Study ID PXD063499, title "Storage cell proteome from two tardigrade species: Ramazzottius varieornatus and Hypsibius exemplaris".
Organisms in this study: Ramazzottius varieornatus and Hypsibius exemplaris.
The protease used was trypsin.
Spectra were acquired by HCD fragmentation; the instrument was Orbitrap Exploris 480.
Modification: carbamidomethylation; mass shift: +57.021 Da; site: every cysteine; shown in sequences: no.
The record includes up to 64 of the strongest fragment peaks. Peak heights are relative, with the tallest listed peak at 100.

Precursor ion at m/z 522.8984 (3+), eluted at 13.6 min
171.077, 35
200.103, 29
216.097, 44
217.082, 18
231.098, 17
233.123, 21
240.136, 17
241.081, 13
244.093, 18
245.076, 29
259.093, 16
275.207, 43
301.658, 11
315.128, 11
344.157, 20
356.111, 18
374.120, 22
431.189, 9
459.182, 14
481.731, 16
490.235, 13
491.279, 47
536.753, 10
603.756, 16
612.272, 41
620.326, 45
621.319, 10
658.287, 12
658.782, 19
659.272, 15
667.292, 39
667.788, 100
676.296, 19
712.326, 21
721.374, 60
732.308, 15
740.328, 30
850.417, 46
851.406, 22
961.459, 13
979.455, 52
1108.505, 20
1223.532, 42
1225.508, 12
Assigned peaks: 200.10 (int(AQ)), 216.10 (b3), 217.08 (int(ES)), 231.10 (int(ET)), 241.08 (int(EE-H2O)), 244.09 (int(QD)), 245.08 (int(DE)), 259.09 (int(EE)), 275.21 (y2), 301.66 (y5-H2O^2+), 315.13 (int(AQD)), 344.16 (b4), 356.11 (int(DEE-H2O)), 374.12 (int(DEE)), 431.19 (a5), 459.18 (b5), 490.24 (y8^2+), 491.28 (y4), 603.76 (y10-NH3^2+), 612.27 (y10^2+), 620.33 (y5), 667.29 (y11-H2O^2+), 667.79 (y11-NH3^2+), 676.30 (y11^2+), 721.37 (y6), 740.33 (y13^2+), 850.42 (y7), 961.46 (y8-H2O), 979.46 (y8), 1108.51 (y9), 1223.53 (y10)
Proposed sequence: SGAQDEEETESEKK
P(correct): 0.99
Formula: C61H99N17O31
Error: +2.6 ppm
Bonds covered: 10 of 13
From protein: Uncharacterized protein (RvY_05556-1, A0A1D1UW02)
Residues: 414-427
Precursor neutral mass: 1565.673 Da
Order taken from the database: G2-A3, S11-E12